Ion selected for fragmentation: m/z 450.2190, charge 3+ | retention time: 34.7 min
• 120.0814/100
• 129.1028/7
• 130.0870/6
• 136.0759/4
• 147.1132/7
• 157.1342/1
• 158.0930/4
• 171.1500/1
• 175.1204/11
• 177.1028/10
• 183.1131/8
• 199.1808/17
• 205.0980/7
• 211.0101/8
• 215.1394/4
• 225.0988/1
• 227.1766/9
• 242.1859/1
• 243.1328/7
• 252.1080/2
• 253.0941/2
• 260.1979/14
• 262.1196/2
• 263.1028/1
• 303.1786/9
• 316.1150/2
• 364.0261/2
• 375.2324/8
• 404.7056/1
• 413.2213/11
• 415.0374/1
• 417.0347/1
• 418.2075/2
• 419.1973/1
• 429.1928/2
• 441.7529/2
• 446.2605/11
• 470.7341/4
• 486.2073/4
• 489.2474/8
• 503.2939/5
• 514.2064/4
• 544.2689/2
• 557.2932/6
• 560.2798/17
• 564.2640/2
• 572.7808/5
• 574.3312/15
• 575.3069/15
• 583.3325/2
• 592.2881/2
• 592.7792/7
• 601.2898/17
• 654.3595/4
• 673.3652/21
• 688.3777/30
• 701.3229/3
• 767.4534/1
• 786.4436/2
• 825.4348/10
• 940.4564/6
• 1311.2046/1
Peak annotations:
imm F	120.0814
y(1)-NH3+	158.0930
y(1)+	175.1204
a(2)+	177.1028
b(2)+	205.0980
DH-CO internal	225.0988
HN internal	252.1080
DH internal	253.0941
b(3)+	262.1196
FD internal	263.1028
y(3)+	375.2324
y(7)-NH3++	404.7056
y(7)++	413.2213
y(8)++	470.7341
y(4)+	503.2939
FDHN internal	514.2064
y(9)++	544.2689
y(10)-NH3++	564.2640
y(10)++	572.7808
y(5)+	574.3312
y(11)-H2O++	592.2881
y(11)-NH3++	592.7792
y(11)++	601.2898
y(6)+	688.3777
y(7)+	825.4348
y(8)+	940.4564
Ranked matches:
1. FGGFDHNAQSLR - firm
Mods: none
Molecular formula: C59H85N19O18
Calculated mass: 1347.6320 Da
Share of listed intensity explained: 56%
Bonds covered: 10 of 11
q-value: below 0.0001
Species: Brucella abortus
Precursor neutral mass: 1347.635 Da
Order taken from the database: S10-L11
Probable second peptide in the scan: LLIAADGAR, charge 2, m/z 450.27; its peaks: b(2)+ 227.1766, y(3)+ 303.1786, y(4)+ 418.2075, y(6)+ 560.2798, y(7)+ 673.3652, y(8)+ 786.4436

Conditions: organism=Brucella abortus. Protease: trypsin. Which instrument? Q Exactive.